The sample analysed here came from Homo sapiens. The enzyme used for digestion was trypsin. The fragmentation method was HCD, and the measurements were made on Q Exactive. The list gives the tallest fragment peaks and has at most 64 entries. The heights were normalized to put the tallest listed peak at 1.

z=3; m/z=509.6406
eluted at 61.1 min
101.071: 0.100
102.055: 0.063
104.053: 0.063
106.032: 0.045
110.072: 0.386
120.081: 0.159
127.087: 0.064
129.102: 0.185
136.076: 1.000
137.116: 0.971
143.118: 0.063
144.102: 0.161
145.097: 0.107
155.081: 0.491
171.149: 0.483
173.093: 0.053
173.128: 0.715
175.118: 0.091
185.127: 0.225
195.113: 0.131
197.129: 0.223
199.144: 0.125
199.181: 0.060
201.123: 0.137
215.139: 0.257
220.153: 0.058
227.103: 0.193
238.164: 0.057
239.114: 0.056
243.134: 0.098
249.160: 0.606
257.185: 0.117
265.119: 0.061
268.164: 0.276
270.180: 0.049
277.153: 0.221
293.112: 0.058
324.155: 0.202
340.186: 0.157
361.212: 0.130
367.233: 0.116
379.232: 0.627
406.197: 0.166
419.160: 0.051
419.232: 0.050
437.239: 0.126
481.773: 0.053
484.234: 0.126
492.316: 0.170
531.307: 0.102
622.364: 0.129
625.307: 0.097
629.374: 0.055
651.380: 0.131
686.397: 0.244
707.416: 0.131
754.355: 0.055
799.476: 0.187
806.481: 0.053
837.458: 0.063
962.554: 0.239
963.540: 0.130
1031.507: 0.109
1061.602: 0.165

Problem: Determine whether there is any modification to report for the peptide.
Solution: Yes, namely a heavy SILAC label on R14.

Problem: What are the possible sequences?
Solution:
1. VVPGIVYLGHIPPR(+10)	99%

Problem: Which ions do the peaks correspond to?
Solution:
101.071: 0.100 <n/a>
102.055: 0.063 <n/a>
104.053: 0.063 <n/a>
106.032: 0.045 <n/a>
110.072: 0.386 <immonium H>
120.081: 0.159 <n/a>
127.087: 0.064 <n/a>
129.102: 0.185 <n/a>
136.076: 1.000 <immonium Y>
137.116: 0.971 <n/a>
143.118: 0.063 <n/a>
144.102: 0.161 <n/a>
145.097: 0.107 <n/a>
155.081: 0.491 <n/a>
171.149: 0.483 <a2>
173.093: 0.053 <n/a>
173.128: 0.715 <n/a>
175.118: 0.091 <n/a>
185.127: 0.225 <y1>
195.113: 0.131 <n/a>
197.129: 0.223 <n/a>
199.144: 0.125 <b2>
199.181: 0.060 <n/a>
201.123: 0.137 <n/a>
215.139: 0.257 <n/a>
220.153: 0.058 <n/a>
227.103: 0.193 <n/a>
238.164: 0.057 <n/a>
239.114: 0.056 <n/a>
243.134: 0.098 <n/a>
249.160: 0.606 <n/a>
257.185: 0.117 <n/a>
265.119: 0.061 <n/a>
268.164: 0.276 <internal PGI>
270.180: 0.049 <internal GIV>
277.153: 0.221 <n/a>
293.112: 0.058 <n/a>
324.155: 0.202 <n/a>
340.186: 0.157 <n/a>
361.212: 0.130 <n/a>
367.233: 0.116 <internal VPGI>
379.232: 0.627 <y3>
406.197: 0.166 <n/a>
419.160: 0.051 <n/a>
419.232: 0.050 <n/a>
437.239: 0.126 <n/a>
481.773: 0.053 <y8++>
484.234: 0.126 <n/a>
492.316: 0.170 <y4>
531.307: 0.102 <y9++>
622.364: 0.129 <n/a>
625.307: 0.097 <n/a>
629.374: 0.055 <y5>
651.380: 0.131 <n/a>
686.397: 0.244 <y6>
707.416: 0.131 <n/a>
754.355: 0.055 <n/a>
799.476: 0.187 <y7>
806.481: 0.053 <n/a>
837.458: 0.063 <n/a>
962.554: 0.239 <y8>
963.540: 0.130 <n/a>
1031.507: 0.109 <n/a>
1061.602: 0.165 <y9>

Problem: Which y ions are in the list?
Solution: y1, y3, y4, y5, y6, y7, y8 and y9.